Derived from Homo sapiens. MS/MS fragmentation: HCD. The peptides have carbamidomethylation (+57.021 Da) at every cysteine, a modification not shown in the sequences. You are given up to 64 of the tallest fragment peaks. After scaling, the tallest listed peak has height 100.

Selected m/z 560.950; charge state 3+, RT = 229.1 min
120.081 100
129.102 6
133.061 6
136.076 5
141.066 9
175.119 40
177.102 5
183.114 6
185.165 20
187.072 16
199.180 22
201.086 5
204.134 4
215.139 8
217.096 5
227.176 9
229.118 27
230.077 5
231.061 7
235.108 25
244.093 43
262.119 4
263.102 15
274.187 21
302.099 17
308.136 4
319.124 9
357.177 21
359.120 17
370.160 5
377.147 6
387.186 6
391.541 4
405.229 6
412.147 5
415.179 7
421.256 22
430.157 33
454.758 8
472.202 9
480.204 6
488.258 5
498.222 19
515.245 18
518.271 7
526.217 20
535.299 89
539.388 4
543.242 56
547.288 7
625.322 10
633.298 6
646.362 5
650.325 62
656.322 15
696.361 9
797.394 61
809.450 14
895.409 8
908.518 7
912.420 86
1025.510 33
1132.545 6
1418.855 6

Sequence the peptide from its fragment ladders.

The precursor is at m/z 560.950, its charge is 3+, and its neutral mass is 1679.828 Da.

The y-ion series, read from the C-terminus, with a start of 19.018 (water plus a proton):
y1 175.119: +156.101 = R
y2 274.187: +99.068 = V
y3 421.256: +147.069 = F
y4 535.299: +114.043 = N
y5 650.325: +115.026 = D
y6 797.394: +147.069 = F
y7 912.420: +115.026 = D
y8 1025.510: +113.090 = L/I
Gap from the last y ion to MH+: 655.33 = a gap, not read here

The b series goes from the N-terminus, and its starting value is a proton (1.007):
b ion 187.072: +186.065 = a gap that may be W, or A + D, or E + G (this step gives no order)
b ion 302.099: +115.027 = D
b ion 430.157: +128.058 = Q
b ion 543.242: +113.085 = L/I
b ion 656.322: +113.080 = L/I

Reading, N- to C-terminus: [gap 186.065]DQLLLDFDNFVR (unresolved stretches are given as masses). L = Leu or Ile.

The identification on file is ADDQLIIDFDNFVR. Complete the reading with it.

AD accounts for the 186.065 gap (calc. 186.064).
The whole peptide comes to 1679.816 Da, against 1679.828 measured.

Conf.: 90%
Annotated peaks:
120.081 → immonium F
175.119 → y1
187.072 → b2
199.180 → int LI-CO
227.176 → int LI
229.118 → int ID
230.077 → int DN
231.061 → int DD
235.108 → int DF-CO
244.093 → int DQ
262.119 → int NF
263.102 → int DF
274.187 → y2
302.099 → b3
357.177 → int DQL
359.120 → int DDQ
377.147 → int FDN
412.147 → b4-H2O
421.256 → y3
430.157 → b4
472.202 → int DDQL
515.245 → a5
518.271 → y4-NH3
526.217 → b5-NH3
535.299 → y4
543.242 → b5
633.298 → y5-NH3
650.325 → y5
656.322 → b6
797.394 → y6
912.420 → y7
1025.510 → y8